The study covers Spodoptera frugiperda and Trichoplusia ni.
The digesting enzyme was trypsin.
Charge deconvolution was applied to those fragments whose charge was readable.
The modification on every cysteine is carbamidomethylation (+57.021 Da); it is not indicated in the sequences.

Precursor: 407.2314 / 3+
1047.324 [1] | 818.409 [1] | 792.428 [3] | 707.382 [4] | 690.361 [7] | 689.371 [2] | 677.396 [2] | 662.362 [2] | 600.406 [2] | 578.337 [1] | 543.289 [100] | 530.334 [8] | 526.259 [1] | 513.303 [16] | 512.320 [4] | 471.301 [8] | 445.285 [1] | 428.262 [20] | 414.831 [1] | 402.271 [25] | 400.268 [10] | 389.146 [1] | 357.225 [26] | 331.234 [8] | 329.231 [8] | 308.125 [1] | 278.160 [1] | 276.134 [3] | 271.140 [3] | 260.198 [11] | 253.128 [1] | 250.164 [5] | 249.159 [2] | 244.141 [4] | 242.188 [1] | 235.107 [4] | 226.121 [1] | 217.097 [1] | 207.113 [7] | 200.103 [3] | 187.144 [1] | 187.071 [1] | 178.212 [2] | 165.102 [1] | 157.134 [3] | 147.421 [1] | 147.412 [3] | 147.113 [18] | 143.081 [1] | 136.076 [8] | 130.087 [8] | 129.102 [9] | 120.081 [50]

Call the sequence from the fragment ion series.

The precursor ion (m/z 407.2314, charge 3+) has a neutral mass of 1218.672 Da.

y series | from C-terminus | start H2O + H+ (19.018):
y1 147.113: +128.095 = K
y2 260.198: +113.085 = L/I
y3 331.234: +71.036 = A
y4 402.271: +71.037 = A
y5 530.334: +128.063 = Q
y6 677.396: +147.062 = F
y7 792.428: +115.032 = D
Interval from the last y ion to the full peptide (MH+): 427.25 = a stretch of undetermined residues

b ladder (N-terminus first), start = proton (1.007):
b2 244.141: +243.134 = a gap (could be D + K, or R + S, in either order)
b3 357.225: +113.084 = L/I
b4 428.262: +71.037 = A
b5 543.289: +115.027 = D
b6 690.361: +147.072 = F
b7 818.409: +128.048 = Q

Together the steps give [gap 243.134]LADFQAALK, with each open stretch written as its mass. I and L are not distinguished.

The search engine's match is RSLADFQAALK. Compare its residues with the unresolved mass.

RS accounts for the 243.134 gap (calc. 243.133).
The whole peptide comes to 1218.672 Da, against 1218.672 measured.

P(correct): 0.99
Peak identities: 120.081 (Imm-F), 129.102 (y1-H2O), 130.087 (y1-NH3), 143.081 (int. AA), 147.113 (y1), 187.071 (int. AD), 200.103 (int. QA), 242.188 (y2-H2O), 244.141 (b2), 260.198 (y2), 271.140 (int. QAA), 276.134 (int. FQ), 329.231 (a3), 331.234 (y3), 357.225 (b3), 400.268 (a4), 402.271 (y4), 428.262 (b4), 513.303 (y5-NH3), 526.259 (b5-NH3), 530.334 (y5), 543.289 (b5), 662.362 (a6), 677.396 (y6), 690.361 (b6), 792.428 (y7), 818.409 (b7)